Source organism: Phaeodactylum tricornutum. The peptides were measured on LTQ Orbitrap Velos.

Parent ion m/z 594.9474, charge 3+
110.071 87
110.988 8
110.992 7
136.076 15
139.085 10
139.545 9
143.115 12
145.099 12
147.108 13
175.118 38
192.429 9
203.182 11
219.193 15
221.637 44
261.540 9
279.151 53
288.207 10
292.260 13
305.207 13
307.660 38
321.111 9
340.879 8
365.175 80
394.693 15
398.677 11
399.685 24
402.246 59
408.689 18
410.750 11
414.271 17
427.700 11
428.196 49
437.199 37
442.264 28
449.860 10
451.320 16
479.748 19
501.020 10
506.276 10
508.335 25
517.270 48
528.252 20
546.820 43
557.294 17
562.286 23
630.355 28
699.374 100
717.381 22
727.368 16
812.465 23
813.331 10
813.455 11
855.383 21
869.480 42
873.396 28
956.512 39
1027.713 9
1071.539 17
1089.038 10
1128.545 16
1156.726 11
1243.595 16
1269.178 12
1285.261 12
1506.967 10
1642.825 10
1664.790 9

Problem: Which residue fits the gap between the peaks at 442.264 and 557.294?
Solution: The difference is 115.030, which corresponds to aspartate (D), residue mass 115.027.

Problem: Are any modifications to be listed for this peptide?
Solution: Yes, specifically an iTRAQ 8-plex tag on the N-terminus and phosphorylation on S8.

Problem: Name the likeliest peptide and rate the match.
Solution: [+304.2054]-HDGDSGIS[+79.9663]LDNLR - confident, 99%

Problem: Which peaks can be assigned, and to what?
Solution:
mz,ion
110.071,imm. H
175.118,y(1)
221.637,b(1)++
279.151,b(2)++
288.207,y(2)
305.207,cleaved tag
307.660,b(3)++
365.175,b(4)++
399.685,b(5)-H2O++
402.246,y(3)
408.689,b(5)++
414.271,a(1)
428.196,b(6)-H2O++
437.199,b(6)++
442.264,b(1)
517.270,y(4)
528.252,b(8)-H3PO4++
557.294,b(2)
562.286,parent-H3PO4+++
630.355,y(5)
699.374,y(6)-H3PO4
812.465,y(7)-H3PO4
813.455,y(7)-H3PO4 13C
855.383,b(6)-H2O
869.480,y(8)-H3PO4
873.396,b(6)
956.512,y(9)-H3PO4
1071.539,y(10)-H3PO4
1128.545,y(11)-H3PO4
1243.595,y(12)-H3PO4

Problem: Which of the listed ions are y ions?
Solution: y1, y2, y3, y4 and y5.

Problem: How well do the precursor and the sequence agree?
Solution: The calculated value is m/z 594.9490, and the resulting error is -2.7 ppm.

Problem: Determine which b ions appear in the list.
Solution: b1, b2, b3, b4, b5 and b6.